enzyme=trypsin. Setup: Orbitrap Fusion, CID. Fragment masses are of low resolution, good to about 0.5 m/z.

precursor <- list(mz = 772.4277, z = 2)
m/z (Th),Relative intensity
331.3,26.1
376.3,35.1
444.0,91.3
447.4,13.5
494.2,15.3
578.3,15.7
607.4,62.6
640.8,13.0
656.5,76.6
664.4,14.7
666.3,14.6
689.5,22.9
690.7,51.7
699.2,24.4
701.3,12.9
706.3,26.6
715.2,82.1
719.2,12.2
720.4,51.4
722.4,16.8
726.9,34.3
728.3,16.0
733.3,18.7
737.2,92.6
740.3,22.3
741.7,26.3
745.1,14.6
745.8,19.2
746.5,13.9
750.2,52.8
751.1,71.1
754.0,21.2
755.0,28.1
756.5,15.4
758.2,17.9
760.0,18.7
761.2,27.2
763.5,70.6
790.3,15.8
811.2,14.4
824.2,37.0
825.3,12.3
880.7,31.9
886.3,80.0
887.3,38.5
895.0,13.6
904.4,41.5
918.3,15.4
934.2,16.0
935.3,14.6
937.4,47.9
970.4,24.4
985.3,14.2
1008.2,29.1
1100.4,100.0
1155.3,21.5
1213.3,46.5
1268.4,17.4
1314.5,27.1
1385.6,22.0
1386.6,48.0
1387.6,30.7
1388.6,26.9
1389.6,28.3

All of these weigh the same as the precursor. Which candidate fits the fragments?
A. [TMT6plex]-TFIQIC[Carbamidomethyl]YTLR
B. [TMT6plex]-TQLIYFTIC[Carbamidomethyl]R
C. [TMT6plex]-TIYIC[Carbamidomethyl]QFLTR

C ([TMT6plex]-TIYIC[Carbamidomethyl]QFLTR). Matched ions (b and y): 6 for A, 3 for B and 13 for C.

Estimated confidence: confident
Peak labels: [(331.3, "b(1)"), (444.0, "b(2)"), (607.4, "b(3) or y(9)^2"), (664.4, "y(5)"), (720.4, "b(4)"), (763.5, "precursor-H2O^2"), (824.2, "y(6)"), (825.3, "y(6)+i"), (937.4, "y(7)"), (1008.2, "b(6)"), (1100.4, "y(8)"), (1155.3, "b(7)"), (1213.3, "y(9)"), (1268.4, "b(8)")]